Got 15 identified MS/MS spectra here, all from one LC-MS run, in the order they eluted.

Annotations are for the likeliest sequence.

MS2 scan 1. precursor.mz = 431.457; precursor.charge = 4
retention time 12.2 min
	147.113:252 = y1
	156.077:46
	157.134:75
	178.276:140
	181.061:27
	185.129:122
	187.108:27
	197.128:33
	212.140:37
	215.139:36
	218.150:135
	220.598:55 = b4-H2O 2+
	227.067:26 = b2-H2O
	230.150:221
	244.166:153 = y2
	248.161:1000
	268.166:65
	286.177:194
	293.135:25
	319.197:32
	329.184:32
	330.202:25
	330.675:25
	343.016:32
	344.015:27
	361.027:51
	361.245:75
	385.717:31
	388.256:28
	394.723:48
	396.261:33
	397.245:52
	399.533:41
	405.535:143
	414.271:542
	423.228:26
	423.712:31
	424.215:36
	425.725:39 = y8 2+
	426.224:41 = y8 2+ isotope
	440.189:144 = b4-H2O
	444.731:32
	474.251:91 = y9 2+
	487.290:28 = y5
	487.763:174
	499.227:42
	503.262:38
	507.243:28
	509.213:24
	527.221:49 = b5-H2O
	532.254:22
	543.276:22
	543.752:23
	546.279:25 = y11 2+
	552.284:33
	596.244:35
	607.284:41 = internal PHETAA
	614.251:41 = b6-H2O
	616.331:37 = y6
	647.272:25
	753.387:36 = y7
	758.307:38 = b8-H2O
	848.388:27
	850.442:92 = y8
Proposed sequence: EDGRSSSGPPHETAAPK
Chance of being right: 0.99
Lower-ranked matches: none
Calculated mass: 1721.7969 Da
Share of listed intensity explained: 23%
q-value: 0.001
Residues whose order the peaks leave open: E1-S6, S7-G8, T13-A15

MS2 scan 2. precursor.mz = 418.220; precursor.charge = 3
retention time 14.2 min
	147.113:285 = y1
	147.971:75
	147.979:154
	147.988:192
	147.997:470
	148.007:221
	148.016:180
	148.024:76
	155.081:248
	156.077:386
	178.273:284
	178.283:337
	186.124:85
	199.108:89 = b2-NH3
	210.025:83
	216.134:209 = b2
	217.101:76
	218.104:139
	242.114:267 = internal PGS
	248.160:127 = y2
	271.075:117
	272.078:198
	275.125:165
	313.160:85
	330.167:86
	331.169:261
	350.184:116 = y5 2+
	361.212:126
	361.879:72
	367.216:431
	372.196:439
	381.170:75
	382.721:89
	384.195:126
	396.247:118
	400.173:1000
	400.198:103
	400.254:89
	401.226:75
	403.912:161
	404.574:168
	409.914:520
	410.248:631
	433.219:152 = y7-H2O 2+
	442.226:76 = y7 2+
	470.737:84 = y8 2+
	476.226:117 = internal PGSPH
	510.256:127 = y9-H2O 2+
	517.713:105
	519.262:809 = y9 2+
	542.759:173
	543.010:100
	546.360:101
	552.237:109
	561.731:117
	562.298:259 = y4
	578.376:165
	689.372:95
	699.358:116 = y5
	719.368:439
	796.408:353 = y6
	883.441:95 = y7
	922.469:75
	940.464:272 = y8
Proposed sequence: SKPGSPHWQTK
Chance of being right: 0.99
Lower-ranked matches: none
Calculated mass: 1251.6360 Da
Share of listed intensity explained: 27%
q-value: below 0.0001
Residues whose order the peaks leave open: S1-K2, W8-Q9

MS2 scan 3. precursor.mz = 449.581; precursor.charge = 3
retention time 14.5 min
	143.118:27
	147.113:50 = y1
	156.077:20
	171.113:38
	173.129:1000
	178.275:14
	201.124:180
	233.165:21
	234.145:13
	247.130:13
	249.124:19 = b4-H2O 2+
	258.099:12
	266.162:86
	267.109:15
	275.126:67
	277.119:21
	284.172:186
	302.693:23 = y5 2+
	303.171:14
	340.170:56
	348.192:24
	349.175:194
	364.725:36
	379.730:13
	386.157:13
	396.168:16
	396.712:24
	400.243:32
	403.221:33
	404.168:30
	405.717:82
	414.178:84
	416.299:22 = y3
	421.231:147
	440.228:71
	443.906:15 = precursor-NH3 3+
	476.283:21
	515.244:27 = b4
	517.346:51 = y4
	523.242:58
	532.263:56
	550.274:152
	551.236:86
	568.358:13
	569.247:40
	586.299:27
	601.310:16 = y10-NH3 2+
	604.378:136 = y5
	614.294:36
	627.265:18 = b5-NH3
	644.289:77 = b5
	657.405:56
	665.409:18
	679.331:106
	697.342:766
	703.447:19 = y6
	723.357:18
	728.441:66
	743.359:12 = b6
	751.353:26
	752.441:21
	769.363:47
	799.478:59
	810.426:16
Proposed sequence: KQEEEVSTLRK
Chance of being right: 0.90
Lower-ranked matches: none
Calculated mass: 1345.7201 Da
Share of listed intensity explained: 10%
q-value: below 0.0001
Residues whose order the peaks leave open: K1-E4, L9-R10
Likely co-fragmented peptide: SLFEHHK (2+, m/z 449.23): b2 201.124, y2 284.172, b3 348.192, y3 421.231, y4 550.274, b5 614.294, y5 697.342, b6 751.353, y6 810.426

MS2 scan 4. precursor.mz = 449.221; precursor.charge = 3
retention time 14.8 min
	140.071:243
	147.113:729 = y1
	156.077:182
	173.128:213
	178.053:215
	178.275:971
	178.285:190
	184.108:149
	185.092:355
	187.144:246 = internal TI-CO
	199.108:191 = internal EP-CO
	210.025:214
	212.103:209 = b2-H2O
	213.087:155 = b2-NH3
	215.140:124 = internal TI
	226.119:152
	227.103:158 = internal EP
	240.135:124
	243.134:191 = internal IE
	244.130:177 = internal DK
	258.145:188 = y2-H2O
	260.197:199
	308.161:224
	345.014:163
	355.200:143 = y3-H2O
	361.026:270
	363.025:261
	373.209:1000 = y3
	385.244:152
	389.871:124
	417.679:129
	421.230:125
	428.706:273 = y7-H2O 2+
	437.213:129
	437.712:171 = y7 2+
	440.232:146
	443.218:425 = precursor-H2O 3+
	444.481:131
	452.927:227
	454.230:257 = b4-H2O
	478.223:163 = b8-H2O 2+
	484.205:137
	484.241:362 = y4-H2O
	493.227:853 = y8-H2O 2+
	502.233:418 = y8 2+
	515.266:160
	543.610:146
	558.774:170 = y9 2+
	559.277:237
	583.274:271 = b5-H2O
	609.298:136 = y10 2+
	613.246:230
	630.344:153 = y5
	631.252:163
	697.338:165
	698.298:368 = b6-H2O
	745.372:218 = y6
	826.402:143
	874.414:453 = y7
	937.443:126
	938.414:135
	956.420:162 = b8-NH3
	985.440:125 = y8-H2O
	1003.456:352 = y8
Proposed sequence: QTIEEDKEPEK
Chance of being right: 0.99
Lower-ranked matches: none
Calculated mass: 1344.6409 Da
Share of listed intensity explained: 56%
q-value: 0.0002
Residues whose order the peaks leave open: K7-E8, P9-E10

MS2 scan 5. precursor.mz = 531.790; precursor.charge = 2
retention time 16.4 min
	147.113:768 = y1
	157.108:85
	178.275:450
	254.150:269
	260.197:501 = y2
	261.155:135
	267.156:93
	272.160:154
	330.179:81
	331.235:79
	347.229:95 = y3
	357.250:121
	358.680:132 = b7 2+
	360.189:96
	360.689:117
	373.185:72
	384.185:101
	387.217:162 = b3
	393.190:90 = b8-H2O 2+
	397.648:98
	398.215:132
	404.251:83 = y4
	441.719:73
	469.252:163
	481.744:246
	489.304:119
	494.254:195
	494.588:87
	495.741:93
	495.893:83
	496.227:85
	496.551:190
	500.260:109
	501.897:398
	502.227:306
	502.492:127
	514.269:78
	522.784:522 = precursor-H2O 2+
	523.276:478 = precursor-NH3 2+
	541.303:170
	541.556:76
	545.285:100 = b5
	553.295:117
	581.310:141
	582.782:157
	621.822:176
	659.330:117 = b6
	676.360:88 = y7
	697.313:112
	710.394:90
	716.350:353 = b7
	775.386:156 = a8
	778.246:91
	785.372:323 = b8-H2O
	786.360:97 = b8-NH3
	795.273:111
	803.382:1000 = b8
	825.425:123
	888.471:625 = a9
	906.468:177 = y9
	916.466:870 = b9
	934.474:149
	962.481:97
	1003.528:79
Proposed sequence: RMVTGNGSLK
Chance of being right: 0.99
Lower-ranked matches: none
Calculated mass: 1061.5652 Da
Share of listed intensity explained: 52%
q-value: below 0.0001
Residues whose order the peaks leave open: M2-V3, T4-G5

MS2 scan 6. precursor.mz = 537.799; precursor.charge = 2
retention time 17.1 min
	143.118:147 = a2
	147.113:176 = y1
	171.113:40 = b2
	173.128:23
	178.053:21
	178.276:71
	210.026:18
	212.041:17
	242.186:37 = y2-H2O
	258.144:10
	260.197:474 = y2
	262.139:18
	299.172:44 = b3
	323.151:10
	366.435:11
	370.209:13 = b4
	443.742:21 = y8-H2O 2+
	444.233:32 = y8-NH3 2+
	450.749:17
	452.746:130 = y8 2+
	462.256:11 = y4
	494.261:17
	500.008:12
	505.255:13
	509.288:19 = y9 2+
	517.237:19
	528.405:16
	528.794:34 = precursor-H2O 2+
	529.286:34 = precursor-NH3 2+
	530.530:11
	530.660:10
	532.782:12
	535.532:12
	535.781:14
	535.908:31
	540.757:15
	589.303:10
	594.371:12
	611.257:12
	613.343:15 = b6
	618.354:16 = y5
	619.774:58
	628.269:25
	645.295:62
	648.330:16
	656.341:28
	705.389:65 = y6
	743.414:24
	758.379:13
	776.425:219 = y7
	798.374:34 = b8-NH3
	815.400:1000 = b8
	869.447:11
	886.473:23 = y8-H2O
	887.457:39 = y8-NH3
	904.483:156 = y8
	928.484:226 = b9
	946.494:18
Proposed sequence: GLQASRSDIK
Chance of being right: 0.99
Lower-ranked matches: none
Calculated mass: 1073.5829 Da
Share of listed intensity explained: 81%
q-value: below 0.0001
Residues whose order the peaks leave open: S7-D8

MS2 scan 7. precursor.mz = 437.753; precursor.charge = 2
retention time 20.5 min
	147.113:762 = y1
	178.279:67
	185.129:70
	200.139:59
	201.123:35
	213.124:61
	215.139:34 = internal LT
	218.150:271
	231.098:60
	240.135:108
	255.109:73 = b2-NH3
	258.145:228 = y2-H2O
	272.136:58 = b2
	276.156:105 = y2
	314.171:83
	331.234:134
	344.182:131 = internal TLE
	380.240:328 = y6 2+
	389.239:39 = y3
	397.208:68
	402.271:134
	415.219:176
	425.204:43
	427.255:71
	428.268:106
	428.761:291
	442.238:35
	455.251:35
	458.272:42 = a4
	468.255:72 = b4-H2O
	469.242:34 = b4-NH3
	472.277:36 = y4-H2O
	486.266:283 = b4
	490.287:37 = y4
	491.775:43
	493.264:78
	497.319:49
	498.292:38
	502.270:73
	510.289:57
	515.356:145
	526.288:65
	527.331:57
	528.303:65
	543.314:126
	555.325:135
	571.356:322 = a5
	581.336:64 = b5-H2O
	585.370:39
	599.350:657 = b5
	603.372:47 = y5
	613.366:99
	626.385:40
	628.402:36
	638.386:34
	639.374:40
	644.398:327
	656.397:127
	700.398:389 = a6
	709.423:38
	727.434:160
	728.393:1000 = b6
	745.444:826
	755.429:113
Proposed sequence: DRLTLEK
Chance of being right: 0.99
Lower-ranked matches: none
Calculated mass: 873.4920 Da
Share of listed intensity explained: 50%
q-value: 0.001
Residues whose order the peaks leave open: none
Likely co-fragmented peptide: KTELALAK (2+, m/z 437.27): y2 218.150, y3 331.234, y4 402.271, y5 515.356, b5 543.314, y6 644.398, b6 656.397, b7 727.434, y7 745.444

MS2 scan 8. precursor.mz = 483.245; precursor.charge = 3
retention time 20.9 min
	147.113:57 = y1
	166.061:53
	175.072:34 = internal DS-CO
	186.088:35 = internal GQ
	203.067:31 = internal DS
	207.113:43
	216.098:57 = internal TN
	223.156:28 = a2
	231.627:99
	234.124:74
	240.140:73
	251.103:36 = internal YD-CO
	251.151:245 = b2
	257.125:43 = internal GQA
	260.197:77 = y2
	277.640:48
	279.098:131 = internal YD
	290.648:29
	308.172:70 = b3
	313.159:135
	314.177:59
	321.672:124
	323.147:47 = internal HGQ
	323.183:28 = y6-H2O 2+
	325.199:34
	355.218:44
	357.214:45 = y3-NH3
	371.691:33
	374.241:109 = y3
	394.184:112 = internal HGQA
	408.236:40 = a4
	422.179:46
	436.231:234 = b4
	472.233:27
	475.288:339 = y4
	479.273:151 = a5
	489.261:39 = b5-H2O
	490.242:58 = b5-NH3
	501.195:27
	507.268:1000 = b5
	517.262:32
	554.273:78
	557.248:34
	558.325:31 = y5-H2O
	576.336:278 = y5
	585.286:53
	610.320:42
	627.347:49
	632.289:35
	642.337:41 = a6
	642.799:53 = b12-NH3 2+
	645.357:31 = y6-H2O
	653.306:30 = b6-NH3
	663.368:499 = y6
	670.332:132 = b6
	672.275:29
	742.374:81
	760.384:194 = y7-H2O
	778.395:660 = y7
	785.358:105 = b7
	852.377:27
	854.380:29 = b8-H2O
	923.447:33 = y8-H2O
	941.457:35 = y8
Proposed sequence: IHGQAYDSTTNLK
Chance of being right: 0.99
Lower-ranked matches: none
Calculated mass: 1446.7103 Da
Share of listed intensity explained: 79%
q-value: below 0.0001
Residues whose order the peaks leave open: I1-H2

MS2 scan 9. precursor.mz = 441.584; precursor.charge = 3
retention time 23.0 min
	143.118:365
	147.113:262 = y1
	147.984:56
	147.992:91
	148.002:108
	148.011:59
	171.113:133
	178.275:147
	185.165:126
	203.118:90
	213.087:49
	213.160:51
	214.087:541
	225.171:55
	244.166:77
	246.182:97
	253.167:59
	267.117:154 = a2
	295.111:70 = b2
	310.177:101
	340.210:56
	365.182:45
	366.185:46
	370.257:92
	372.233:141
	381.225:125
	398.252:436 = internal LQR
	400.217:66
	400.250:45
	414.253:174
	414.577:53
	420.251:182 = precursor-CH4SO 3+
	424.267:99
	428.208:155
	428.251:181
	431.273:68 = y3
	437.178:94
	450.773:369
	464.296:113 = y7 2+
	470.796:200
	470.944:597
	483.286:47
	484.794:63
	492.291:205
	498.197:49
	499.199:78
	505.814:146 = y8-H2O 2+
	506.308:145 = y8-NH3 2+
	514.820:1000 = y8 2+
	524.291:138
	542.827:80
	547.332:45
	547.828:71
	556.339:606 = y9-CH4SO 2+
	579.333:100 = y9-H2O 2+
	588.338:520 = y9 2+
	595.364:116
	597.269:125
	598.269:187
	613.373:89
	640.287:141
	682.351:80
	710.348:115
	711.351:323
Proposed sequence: FM[+15.9949]TNRLLQRK
Chance of being right: 0.98
Lower-ranked matches: none
Calculated mass: 1321.7289 Da
Share of listed intensity explained: 36%
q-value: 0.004
Residues whose order the peaks leave open: N4-L7, Q8-R9

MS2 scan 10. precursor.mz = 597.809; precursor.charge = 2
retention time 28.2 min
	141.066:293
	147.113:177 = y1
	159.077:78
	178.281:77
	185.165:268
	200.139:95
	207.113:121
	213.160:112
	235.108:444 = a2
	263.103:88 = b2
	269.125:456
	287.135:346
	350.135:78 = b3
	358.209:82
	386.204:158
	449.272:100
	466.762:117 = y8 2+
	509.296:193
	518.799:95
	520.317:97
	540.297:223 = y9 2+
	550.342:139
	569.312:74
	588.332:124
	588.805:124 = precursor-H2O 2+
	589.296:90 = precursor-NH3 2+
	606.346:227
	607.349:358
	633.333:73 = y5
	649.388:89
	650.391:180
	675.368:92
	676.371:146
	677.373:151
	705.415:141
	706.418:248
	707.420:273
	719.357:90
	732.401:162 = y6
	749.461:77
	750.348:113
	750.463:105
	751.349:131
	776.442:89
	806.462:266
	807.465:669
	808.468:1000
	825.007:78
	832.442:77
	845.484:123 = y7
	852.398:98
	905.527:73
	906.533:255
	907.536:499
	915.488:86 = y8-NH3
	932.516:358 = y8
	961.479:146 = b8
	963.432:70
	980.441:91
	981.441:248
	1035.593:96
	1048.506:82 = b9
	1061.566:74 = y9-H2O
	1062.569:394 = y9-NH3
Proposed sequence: DFSLVRENSK
Chance of being right: 0.99
Lower-ranked matches: none
Calculated mass: 1193.6041 Da
Share of listed intensity explained: 24%
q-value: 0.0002
Residues whose order the peaks leave open: R6-N8

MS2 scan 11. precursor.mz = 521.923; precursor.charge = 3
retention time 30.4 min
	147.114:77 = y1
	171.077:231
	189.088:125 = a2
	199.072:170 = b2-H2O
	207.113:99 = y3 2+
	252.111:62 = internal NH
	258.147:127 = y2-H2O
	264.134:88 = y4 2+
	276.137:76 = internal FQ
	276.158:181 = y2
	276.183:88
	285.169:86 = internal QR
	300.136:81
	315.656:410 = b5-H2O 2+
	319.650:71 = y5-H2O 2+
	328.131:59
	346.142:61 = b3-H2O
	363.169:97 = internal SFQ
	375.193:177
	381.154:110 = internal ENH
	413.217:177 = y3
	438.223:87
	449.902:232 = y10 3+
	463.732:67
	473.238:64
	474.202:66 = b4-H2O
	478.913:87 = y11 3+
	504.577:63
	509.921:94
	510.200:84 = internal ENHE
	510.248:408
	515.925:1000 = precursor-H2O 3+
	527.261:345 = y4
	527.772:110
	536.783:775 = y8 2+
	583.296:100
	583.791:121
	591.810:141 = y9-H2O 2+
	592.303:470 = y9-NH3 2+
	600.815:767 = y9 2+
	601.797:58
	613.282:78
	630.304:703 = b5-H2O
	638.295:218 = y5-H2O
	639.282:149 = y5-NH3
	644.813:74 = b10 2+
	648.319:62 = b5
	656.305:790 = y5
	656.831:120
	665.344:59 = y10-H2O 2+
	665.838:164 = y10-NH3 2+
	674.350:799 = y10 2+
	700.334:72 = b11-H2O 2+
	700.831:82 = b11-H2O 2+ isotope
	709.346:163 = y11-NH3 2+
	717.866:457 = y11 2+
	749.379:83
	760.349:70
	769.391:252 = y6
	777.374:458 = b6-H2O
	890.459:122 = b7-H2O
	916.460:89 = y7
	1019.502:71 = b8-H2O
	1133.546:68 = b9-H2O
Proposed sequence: ESFQRFLENHEK
Chance of being right: 0.99
Lower-ranked matches: none
Calculated mass: 1562.7478 Da
Share of listed intensity explained: 83%
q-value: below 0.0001
Residues whose order the peaks leave open: none

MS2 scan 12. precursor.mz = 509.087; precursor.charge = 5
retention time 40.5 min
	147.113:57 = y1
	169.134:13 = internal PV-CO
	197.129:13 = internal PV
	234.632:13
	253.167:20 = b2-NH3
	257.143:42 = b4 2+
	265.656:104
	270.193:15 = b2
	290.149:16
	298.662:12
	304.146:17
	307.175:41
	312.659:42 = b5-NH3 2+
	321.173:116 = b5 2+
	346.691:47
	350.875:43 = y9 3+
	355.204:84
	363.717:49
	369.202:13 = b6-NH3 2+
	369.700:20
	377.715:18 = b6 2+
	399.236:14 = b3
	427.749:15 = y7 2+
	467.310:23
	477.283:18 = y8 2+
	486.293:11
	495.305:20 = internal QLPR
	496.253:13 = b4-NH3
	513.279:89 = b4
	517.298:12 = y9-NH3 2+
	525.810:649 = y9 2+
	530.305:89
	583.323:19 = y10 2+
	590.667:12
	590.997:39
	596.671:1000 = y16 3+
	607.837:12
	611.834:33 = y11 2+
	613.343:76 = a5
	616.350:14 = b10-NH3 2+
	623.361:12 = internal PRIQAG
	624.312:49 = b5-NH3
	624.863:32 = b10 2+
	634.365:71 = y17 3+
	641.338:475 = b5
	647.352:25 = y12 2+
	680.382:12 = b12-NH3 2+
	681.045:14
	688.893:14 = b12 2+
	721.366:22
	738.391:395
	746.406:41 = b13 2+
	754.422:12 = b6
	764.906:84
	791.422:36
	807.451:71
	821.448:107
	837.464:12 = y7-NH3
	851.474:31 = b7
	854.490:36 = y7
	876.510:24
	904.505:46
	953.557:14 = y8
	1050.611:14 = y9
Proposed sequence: LRENQLPRIQAGDPVARYFGIK
Chance of being right: 0.99
Lower-ranked matches: none
Calculated mass: 2540.3976 Da
Share of listed intensity explained: 70%
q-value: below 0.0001
Residues whose order the peaks leave open: L1-R2, R8-Q10, A16-I21

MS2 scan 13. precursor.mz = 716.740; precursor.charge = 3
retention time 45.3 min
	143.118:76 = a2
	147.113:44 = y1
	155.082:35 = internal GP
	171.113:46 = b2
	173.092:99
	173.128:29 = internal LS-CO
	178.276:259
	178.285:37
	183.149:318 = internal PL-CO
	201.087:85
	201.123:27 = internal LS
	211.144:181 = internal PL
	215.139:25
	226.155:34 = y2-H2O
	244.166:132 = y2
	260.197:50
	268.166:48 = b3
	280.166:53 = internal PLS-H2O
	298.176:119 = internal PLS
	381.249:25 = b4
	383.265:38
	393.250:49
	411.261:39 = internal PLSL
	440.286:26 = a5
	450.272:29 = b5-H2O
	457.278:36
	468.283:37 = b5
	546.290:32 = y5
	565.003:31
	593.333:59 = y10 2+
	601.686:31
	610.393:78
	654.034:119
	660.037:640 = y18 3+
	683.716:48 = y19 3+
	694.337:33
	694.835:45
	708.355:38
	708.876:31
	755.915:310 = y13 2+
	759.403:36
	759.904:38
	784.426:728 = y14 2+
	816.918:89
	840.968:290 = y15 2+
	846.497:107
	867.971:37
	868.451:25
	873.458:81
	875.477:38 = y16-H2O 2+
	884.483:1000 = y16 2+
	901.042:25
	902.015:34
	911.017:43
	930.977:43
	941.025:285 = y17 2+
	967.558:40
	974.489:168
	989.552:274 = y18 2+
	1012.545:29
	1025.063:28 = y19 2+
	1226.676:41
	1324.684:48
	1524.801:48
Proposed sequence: VAPLSLGPIDIERLQSTNPK
Chance of being right: 0.99
Lower-ranked matches: none
Calculated mass: 2147.1950 Da
Share of listed intensity explained: 71%
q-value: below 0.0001
Residues whose order the peaks leave open: P8-D10, I11-Q15, S16-N18

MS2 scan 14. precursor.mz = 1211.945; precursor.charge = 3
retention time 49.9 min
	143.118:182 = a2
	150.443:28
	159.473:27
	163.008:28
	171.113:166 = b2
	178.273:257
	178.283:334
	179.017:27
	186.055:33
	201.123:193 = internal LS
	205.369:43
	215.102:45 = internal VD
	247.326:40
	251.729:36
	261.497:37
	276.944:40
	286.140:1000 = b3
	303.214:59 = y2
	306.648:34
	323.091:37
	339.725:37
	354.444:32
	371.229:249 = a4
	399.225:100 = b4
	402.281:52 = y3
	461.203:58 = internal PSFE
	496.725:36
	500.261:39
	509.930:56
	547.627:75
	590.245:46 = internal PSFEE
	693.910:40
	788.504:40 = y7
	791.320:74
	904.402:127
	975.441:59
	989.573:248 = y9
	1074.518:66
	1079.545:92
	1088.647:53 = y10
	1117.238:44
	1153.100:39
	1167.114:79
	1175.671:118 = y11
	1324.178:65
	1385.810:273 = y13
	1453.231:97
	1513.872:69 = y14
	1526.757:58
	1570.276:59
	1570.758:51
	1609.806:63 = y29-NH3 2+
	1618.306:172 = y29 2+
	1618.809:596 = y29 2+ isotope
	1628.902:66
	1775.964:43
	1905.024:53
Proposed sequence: AVDIPSFEESNIAVEEEFNQPLSVSNSSLVVRK
Chance of being right: 0.90
Lower-ranked matches: none
Calculated mass: 3632.8210 Da
Share of listed intensity explained: 61%
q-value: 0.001
Residues whose order the peaks leave open: A1-V2, P5-N19, P21-L22, S25-N26, S27-V30, R32-K33

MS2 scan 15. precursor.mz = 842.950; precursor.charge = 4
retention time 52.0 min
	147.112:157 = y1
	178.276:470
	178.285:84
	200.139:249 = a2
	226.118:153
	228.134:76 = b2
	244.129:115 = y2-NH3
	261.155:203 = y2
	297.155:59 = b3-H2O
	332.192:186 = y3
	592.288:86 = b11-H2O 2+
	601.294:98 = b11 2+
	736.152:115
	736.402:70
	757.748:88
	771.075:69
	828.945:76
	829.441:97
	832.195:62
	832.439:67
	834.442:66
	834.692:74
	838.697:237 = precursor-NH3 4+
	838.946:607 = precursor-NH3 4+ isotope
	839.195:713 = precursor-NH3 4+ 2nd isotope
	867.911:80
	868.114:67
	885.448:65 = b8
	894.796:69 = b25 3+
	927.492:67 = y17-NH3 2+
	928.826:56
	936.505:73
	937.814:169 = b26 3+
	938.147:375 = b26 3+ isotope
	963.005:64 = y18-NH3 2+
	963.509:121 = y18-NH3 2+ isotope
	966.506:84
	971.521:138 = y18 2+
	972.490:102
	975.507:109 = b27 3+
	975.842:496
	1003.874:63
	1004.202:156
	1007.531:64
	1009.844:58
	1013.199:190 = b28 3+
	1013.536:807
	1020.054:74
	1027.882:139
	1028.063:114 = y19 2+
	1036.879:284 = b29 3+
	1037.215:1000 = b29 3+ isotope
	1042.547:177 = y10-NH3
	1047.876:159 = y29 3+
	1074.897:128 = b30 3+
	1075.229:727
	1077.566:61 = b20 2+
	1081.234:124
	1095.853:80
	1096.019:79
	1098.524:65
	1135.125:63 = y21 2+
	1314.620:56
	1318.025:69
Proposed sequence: NLSDRLGESQTLLAAAVERERAATEELLANK
Chance of being right: 0.90
Lower-ranked matches: none
Calculated mass: 3367.7696 Da
Share of listed intensity explained: 55%
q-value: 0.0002
Residues whose order the peaks leave open: N1-L2, S3-E8, S9-Q10, A14-E20, R21-E25

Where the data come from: Species listed for the study: Homo sapiens and Mus musculus. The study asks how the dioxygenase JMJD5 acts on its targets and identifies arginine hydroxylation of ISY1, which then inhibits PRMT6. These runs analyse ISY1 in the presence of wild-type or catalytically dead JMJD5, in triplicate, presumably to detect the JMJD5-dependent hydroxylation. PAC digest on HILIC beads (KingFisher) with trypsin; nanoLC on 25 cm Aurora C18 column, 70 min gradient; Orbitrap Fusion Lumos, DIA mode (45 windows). The sample: genotype: JMJD5 wild type. The proteins were cleaved with trypsin. Run on Orbitrap Fusion Lumos, fragmented with HCD.